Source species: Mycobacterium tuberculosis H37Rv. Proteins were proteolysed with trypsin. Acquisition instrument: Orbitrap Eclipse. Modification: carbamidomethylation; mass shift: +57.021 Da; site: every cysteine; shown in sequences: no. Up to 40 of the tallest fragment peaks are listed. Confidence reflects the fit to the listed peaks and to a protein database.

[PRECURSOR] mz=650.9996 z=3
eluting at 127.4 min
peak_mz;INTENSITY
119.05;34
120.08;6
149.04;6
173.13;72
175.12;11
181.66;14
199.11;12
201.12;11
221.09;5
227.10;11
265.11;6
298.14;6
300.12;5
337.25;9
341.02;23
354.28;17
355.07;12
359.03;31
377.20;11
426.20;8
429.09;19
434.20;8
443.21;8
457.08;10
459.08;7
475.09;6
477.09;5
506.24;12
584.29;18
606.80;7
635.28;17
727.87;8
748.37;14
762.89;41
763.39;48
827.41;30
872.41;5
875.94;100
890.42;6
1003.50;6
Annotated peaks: a2 = 173.13, y1 = 175.12, internal-PE-CO = 199.11, b2 = 201.12, internal-PE = 227.10, internal-PEA = 298.14, y3 = 377.20, internal-PEAQ = 426.20, internal-IEEA = 443.21, y4 = 506.24, y15³⁺ = 584.29, y10²⁺ = 606.80, y5 = 635.28, y6 = 748.37, y13²⁺ = 762.89, y13²⁺ 13C = 763.39, y14²⁺ = 827.41, y15²⁺ = 875.94
Assignment: TVPEAQIVETLIEEAMR with a sodium ion in place of a proton (+21.982 Da); the site is not settled (good, 90%)
Protein: 4-hydroxy-3-methylbut-2-en-1-yl diphosphate synthase (flavodoxin) (ispG, P9WKG3); Residues: 348-364; Observed mass: 1949.977 Da